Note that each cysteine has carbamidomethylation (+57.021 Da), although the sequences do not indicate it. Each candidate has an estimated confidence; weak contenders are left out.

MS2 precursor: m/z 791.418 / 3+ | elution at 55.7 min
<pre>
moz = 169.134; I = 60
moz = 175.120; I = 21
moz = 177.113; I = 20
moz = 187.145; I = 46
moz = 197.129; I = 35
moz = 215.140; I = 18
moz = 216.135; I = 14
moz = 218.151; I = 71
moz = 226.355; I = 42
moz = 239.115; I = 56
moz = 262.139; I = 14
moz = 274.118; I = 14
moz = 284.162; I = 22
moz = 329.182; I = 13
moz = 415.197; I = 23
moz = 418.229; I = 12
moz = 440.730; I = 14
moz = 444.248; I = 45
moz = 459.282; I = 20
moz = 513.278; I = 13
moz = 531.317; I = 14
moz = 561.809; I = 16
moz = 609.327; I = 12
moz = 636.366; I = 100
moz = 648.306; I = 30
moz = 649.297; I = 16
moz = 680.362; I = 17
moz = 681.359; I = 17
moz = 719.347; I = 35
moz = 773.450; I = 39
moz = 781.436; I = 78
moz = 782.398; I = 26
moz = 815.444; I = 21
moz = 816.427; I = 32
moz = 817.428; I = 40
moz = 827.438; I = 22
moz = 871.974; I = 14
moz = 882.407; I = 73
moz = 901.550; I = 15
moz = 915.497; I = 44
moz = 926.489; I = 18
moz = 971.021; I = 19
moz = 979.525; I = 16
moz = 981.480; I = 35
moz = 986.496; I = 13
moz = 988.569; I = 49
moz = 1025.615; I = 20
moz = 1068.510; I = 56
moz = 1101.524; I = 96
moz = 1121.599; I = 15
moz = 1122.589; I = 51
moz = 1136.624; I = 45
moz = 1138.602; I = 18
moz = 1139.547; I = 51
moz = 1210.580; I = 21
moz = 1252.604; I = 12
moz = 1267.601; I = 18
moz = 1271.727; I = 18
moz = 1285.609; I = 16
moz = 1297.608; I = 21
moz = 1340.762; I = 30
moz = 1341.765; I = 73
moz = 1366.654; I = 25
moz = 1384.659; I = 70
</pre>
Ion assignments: {"y2": 218.151, "a3": 274.118, "int(PSV)": 284.162, "y3-H2O": 329.182, "b4": 415.197, "y4": 418.229, "int(SLKD)": 444.248, "y5": 531.317, "y12++": 636.366, "y7": 773.450, "y15++": 815.444, "y16++": 871.974, "y8": 901.550, "y17++": 915.497, "y18-NH3++": 971.021, "y18++": 979.525, "b9": 986.496, "y9": 988.569, "b10": 1101.524, "b12-H2O": 1267.601, "y12": 1271.727, "b12": 1285.609, "b13-H2O": 1366.654, "b13": 1384.659}
Likeliest peptide: N[-17.0265]GFIQSLKDDPSVSKEILAEAK
Certainty: 60%
Other contenders: NGFIQ[-17.0265]SLKDDPSVSKEILAEAK (confidence 10%)
The peaks do not settle the modification site.

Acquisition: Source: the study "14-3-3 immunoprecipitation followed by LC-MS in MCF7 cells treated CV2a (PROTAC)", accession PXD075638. Sample source (organism): Homo sapiens. Digestion enzyme: trypsin. Instrument and fragmentation method: Orbitrap Exploris 480, HCD.